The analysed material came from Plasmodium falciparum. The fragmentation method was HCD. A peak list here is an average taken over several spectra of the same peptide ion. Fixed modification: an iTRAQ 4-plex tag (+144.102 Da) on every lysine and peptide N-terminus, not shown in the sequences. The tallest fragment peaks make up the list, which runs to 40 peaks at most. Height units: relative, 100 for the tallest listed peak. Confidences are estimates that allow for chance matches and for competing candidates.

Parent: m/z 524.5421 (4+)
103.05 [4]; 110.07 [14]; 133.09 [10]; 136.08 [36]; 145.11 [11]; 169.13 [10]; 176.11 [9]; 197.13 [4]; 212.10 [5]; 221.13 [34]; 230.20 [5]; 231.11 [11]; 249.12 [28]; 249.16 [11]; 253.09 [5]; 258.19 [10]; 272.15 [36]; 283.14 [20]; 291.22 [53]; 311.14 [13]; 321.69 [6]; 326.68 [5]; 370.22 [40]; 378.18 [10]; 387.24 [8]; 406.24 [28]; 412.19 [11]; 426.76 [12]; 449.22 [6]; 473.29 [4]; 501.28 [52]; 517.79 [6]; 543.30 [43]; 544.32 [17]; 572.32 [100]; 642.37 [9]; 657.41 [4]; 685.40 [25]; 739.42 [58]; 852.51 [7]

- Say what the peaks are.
  y1 291.22 | y2 406.24 | y3 543.30 | y3²⁺ 272.15 | y4 642.37 | y4²⁺ 321.69 | y5 739.42 | y5²⁺ 370.22 | y6 852.51 | y6²⁺ 426.76 | b1 258.19 | b2 387.24 | b3 501.28 | b4 572.32 | b5 685.40 | a1 230.20 | a3 473.29 | a4 544.32 | a5 657.41 | int(PV-CO) 169.13 | int(PV) 197.13 | int(FT-CO) 221.13 | int(FT-H2O) 231.11 | int(FT) 249.12 | int(HD) 253.09 | int(FY-CO) 283.14 | int(FY) 311.14 | int(TFY) 412.19 | int(PVHD) 449.22 | H immonium 110.07 | Y immonium 136.08 | cleaved tag 145.11

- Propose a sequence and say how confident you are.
  #1 IENALFTFYLPVHDK: very high

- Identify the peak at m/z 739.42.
  m/z 739.42 is due to y5, that is, the last 5 residues (PVHDK), charge 1+.

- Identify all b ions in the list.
  b1, b2, b3, b4 and b5.

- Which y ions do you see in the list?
  y1, y2, y3, y4, y5 and y6.